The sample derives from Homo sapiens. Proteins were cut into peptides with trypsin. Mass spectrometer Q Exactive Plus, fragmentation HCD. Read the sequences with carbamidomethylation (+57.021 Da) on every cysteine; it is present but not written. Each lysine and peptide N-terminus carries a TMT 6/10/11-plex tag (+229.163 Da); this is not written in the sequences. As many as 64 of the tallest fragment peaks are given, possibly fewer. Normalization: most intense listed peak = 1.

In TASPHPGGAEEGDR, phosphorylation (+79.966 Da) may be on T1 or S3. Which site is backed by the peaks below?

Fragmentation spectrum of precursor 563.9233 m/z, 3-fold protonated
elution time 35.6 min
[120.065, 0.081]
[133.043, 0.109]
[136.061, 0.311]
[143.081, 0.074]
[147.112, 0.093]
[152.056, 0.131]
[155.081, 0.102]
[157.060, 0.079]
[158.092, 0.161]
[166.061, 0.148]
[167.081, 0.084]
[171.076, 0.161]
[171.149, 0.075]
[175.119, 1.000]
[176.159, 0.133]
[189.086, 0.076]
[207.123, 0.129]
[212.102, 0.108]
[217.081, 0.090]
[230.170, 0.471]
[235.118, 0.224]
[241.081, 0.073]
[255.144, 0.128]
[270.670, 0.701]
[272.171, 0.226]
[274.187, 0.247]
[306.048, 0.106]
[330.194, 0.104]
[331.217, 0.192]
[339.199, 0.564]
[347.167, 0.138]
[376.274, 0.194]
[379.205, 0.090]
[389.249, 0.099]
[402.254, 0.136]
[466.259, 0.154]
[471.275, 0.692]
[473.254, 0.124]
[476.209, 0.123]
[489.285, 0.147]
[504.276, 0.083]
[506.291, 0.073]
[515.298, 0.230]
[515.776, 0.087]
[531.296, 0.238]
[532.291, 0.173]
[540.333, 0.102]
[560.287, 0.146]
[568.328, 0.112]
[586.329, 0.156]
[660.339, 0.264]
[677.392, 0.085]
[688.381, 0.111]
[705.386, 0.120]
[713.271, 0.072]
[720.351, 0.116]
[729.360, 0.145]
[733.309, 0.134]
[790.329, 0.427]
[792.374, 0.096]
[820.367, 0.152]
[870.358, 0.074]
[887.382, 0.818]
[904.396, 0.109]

The site is S3, and the peptide is written TAS(+79.97)PHPGGAEEGDR. Evidence: b1 at 331.217 and b2 at 402.254. Fits S3. Does not fit T1.

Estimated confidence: highly likely
Marked peaks: [(175.119, "y1"), (887.382, "y9"), (471.275, "b3-H3PO4"), (230.170, "intact tag"), (790.329, "y8"), (331.217, "b1"), (158.092, "y1-NH3"), (347.167, "y3"), (402.254, "b2"), (733.309, "y7"), (476.209, "y4"), (705.386, "b5-H3PO4"), (568.328, "b4-H3PO4"), (212.102, "int PGG"), (870.358, "y9-NH3")]